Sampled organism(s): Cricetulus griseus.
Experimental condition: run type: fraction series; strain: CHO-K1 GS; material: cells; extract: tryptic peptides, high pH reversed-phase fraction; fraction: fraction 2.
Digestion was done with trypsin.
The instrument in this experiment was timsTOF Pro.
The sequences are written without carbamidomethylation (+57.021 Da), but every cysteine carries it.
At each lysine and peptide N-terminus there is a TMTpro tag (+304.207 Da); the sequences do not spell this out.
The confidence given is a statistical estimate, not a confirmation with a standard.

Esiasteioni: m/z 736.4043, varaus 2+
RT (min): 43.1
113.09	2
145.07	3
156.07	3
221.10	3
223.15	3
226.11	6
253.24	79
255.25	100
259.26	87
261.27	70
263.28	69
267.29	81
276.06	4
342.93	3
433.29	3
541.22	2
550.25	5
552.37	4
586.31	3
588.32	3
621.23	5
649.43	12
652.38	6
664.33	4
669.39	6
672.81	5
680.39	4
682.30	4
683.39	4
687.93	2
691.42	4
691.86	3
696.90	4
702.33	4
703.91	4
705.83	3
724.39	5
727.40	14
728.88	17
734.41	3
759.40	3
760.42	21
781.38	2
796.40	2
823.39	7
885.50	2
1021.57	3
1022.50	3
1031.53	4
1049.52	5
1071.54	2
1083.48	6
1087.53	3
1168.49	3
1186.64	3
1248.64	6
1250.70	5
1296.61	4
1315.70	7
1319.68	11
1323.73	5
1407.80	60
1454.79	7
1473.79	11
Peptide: M(ox)ENQPTK
Est. probability: 80%
Could also be: none close
Measured neutral mass: 1470.794 Da
What each peak is: y2 = 552.37, y3 = 649.43, p-H2O++ = 727.40, b4 = 823.39